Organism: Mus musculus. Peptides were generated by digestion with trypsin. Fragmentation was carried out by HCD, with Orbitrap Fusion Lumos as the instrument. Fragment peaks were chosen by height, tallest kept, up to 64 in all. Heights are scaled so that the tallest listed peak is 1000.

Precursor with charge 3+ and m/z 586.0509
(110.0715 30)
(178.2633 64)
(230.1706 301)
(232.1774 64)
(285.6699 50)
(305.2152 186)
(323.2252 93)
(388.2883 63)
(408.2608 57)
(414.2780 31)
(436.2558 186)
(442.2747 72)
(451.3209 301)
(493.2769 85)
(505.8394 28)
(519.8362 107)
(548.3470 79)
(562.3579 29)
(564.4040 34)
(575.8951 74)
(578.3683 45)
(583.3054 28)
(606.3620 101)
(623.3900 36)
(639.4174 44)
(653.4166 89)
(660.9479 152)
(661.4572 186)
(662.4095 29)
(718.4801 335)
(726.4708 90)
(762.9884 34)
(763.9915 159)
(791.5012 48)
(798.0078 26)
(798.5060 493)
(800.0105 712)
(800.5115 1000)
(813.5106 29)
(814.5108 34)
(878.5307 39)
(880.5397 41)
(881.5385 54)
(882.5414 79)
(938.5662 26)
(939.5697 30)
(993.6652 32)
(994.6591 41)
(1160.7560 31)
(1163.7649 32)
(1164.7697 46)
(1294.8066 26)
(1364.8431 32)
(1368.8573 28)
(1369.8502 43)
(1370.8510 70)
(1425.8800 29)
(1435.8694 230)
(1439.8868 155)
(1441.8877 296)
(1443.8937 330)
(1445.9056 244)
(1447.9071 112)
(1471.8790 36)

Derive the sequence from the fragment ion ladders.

The neutral mass of the precursor (m/z 586.0509, 3+) is 1755.131 Da.

y series (read from the C-terminus; start 19.018, water plus a proton):
y1 451.3209: +432.3031 = K(+304.21)
y2 564.4040: +113.0831 = L/I
y3 661.4572: +97.0532 = P
y4 718.4801: +57.0229 = G
Delta mass, final y ion to intact peptide (MH+): 1037.66 = an unresolved gap

With a proton (1.007) as the starting point, the b ladder from the N-terminus reads:
b1 436.2558: +435.2485 = M with the terminal +304.21
b2 493.2769: +57.0211 = G
b3 606.3620: +113.0851 = L/I

Given the precursor mass, the b ion at 606.3620 and the y ion at 718.4801 break bonds that are 432.30 apart: K(+304.21)

Peptide: (tmtpro)-MGLK(tmtpro)GPLK(tmtpro) | calculated mass: 1755.126 Da. Telling L from I takes more than these masses.

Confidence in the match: secure, 99%
Peak identities:
- y4, 718.48
- y1, 451.32
- intact tag, 305.22
- b1, 436.26
- y3, 661.46
- y7 2+, 660.95
- b4 2+, 519.84
- b3, 606.36
- b7 2+, 653.42
- b2, 493.28
- b5 2+, 548.35
- y5 2+, 575.90
- a1, 408.26
- a3, 578.37
- y2, 564.40